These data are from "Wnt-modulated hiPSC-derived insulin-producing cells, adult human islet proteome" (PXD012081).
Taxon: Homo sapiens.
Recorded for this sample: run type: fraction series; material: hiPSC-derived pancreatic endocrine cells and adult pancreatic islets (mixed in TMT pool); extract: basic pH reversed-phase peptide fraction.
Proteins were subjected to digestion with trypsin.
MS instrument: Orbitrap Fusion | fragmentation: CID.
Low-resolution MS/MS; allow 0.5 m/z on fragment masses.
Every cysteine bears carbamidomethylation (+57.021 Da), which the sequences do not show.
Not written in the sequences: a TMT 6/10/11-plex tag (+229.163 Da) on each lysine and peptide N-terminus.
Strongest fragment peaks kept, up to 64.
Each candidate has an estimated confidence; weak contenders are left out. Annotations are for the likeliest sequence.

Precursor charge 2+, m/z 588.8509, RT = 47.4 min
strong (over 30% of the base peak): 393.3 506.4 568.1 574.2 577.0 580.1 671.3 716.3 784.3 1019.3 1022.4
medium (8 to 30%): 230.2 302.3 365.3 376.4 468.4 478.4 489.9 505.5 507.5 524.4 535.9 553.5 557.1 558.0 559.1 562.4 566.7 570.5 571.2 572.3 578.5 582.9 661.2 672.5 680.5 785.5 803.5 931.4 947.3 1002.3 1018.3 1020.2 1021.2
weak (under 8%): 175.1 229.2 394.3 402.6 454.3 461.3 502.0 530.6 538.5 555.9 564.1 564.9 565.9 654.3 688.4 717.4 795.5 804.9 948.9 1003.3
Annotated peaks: y1 = 175.1, y4 = 461.3, y5 = 574.2, y6 = 671.3, y7 = 784.3, b1 = 393.3, b2 = 506.4, b4 = 716.3, b5 = 803.5, b6 = 931.4, b7 = 1002.3, y6-NH3 = 654.3, a1 = 365.3, a4 = 688.4, precursor-H2O^2 = 580.1, b1 M+1 = 394.3, b2 M+1 = 507.5, b4 M+1 = 717.4, b7 M+1 = 1003.3
Best candidate: YLPLSQAR
Match confidence: secure, 99%
Modifications: only the fixed ones
Chemical formula: C51[13C]4H90N13[15N]O14
Calculated mass: 1175.6865 Da
Bond coverage: 7 of 7
Protein: Methionine synthase (MTR, Q99707)
Position in protein: 929-936
Precursor neutral mass: 1175.687 Da
Order not fixed by the main ion series: none